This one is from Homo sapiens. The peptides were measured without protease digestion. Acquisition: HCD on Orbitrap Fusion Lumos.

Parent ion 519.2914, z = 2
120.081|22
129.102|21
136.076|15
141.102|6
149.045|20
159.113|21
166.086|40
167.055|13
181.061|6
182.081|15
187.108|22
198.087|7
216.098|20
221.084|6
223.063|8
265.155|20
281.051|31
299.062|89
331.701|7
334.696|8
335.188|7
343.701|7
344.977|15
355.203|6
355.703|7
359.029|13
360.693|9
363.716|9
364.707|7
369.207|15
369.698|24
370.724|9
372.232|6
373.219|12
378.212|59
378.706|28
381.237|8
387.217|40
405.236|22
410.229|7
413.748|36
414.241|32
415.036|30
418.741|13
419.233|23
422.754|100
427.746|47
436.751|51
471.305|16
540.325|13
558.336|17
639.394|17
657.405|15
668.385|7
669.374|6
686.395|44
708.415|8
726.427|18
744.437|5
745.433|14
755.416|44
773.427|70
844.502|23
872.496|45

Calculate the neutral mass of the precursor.
A neutral mass of 1036.568 Da follows from (m/z − 1.00728) × 2.

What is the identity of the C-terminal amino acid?
F, that is, phenylalanine.

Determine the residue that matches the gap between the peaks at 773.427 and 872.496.
Between the peaks lies a gap of 99.069, matching valine (V), for which the residue mass is 99.068.

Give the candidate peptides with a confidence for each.
RKSVSQSVF (0.99)

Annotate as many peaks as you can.
- imm. F, 120.08
- SV-CO internal, 159.11
- y1+, 166.09
- SV internal, 187.11
- SQ-H2O internal, 198.09
- SQ internal, 216.10
- y2+, 265.16
- b6-H2O++, 334.70
- b6-NH3++, 335.19
- b6++, 343.70
- b3+, 372.23
- b7-H2O++, 378.21
- b7-NH3++, 378.71
- b7++, 387.22
- b8-H2O++, 427.75
- b8++, 436.75
- b4+, 471.31
- b5-H2O+, 540.33
- b5+, 558.34
- b6-H2O+, 668.39
- b6-NH3+, 669.37
- b6+, 686.40
- a7+, 745.43
- b7-H2O+, 755.42
- b7+, 773.43
- a8+, 844.50
- b8+, 872.50

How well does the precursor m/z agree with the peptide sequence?
theoretical_mz=519.2905; error=+1.6 ppm.